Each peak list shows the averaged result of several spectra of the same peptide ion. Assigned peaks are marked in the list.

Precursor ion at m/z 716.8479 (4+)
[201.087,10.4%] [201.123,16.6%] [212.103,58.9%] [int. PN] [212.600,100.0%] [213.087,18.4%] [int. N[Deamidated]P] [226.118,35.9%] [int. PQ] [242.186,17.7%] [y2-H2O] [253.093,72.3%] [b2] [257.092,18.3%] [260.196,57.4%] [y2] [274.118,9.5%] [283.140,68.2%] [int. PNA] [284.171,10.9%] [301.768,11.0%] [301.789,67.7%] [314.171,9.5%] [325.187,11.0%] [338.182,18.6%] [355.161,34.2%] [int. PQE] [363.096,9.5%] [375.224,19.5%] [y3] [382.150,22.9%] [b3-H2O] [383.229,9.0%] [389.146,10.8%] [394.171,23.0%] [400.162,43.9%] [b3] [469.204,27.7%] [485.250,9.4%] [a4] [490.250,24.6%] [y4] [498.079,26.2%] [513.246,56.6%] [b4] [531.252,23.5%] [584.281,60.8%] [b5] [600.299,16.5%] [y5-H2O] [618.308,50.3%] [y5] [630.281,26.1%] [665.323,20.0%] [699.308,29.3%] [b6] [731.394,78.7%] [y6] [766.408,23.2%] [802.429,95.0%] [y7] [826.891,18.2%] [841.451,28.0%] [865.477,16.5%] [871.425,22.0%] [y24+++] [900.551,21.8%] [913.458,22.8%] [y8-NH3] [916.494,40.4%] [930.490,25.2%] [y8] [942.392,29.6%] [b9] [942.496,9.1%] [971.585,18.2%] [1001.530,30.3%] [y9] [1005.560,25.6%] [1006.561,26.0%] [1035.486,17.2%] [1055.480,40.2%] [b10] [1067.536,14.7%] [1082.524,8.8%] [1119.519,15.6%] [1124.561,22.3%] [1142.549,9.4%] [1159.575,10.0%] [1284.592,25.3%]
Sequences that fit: {"HDFIAN[Deamidated]GGELKPQEN[Deamidated]PNAQAIQDDLK": 0.85, "HDFIAN[Deamidated]GGELKPQENPN[Deamidated]AQAIQDDLK": 0.15}
Chemical formula: C123H190N34O45; Calculated mass: 2863.3624 Da; Share of listed intensity explained: 56%; Backbone bonds with an ion: 15 of 25; Protein match: Intermembrane phospholipid transport system lipoprotein MlaA (mlaA, P76506); Location: 221-246; Protein's organism: Escherichia coli

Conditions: Sampled organism(s): Escherichia coli. How were the ions fragmented? By HCD.